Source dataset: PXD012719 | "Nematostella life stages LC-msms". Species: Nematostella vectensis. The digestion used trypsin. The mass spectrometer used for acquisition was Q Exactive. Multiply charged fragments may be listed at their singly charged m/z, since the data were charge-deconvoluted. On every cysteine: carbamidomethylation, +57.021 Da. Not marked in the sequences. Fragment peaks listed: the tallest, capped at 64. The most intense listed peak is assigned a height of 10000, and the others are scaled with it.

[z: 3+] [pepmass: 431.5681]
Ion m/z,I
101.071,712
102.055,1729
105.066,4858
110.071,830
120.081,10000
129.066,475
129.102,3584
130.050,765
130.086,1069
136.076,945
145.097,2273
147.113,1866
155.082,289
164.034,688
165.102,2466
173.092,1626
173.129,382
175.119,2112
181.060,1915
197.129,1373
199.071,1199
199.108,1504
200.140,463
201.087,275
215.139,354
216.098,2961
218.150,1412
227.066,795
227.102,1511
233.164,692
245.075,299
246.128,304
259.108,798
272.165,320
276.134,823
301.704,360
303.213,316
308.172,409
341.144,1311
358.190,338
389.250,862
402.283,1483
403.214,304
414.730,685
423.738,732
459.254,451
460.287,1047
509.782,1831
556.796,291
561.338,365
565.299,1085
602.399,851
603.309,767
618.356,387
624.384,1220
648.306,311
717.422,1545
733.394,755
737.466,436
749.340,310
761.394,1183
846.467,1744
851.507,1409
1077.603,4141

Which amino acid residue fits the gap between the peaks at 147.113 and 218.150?
The step is 71.037; alanine (A) has residue mass 71.037 and matches it.

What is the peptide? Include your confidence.
SQPENIGHLVAK (very strong)

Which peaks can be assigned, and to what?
{"101.07": "immonium Q", "102.06": "immonium E", "110.07": "immonium H", "129.10": "y1-H2O", "130.09": "y1-NH3", "147.11": "y1", "199.07": "b2-NH3", "200.14": "y2-H2O", "216.10": "b2", "218.15": "y2", "308.17": "internal IGH", "341.14": "internal PEN", "624.38": "y6", "648.31": "internal PENIGH", "737.47": "y7", "851.51": "y8", "1077.60": "y10"}

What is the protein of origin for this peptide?
Talin (NEMVEDRAFT_v1g159935, A7RL15), residues 1738 to 1749.

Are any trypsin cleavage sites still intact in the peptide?
Zero missed sites.